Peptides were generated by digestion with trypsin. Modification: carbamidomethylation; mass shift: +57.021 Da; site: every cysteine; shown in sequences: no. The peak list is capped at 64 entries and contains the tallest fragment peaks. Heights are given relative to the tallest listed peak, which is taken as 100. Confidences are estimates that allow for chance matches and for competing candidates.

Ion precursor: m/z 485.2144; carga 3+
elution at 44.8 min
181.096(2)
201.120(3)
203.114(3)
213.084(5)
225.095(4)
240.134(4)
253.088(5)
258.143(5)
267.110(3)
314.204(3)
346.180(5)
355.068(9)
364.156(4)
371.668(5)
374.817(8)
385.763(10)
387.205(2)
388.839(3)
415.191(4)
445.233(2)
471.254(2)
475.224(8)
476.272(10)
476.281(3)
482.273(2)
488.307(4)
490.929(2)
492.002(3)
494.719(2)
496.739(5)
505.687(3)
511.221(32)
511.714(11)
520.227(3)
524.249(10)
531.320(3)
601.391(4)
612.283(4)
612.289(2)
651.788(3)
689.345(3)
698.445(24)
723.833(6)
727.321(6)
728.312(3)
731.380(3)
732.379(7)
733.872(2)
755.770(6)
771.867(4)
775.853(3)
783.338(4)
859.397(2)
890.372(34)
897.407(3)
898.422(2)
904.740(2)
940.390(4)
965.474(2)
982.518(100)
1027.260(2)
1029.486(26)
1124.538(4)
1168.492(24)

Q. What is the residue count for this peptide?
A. The peptide has 12 residues.

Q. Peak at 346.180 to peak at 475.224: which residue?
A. For a gap of 129.044, the match is glutamate (E), with residue mass 129.043.

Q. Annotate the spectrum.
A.
ion	m/z
y3 +GNR	346.18
y4 +E	475.22
y5 +H	612.28
y6^2+ +D	364.16
y7 +Y	890.37
y8^2+ +M	511.22
y9 +F	1168.49
b6	727.32
b4-H2O	415.19
a3	258.14

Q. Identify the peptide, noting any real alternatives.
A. EGVFMYDHEGNR
How sure: 0.90

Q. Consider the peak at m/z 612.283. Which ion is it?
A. m/z 612.283 is due to y5, that is, the last 5 residues (HEGNR), charge 1+.

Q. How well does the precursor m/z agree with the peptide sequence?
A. Calculated m/z: 485.2103; error: +8.4 ppm.

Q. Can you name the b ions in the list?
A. b6.

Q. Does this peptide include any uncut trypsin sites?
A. None were missed.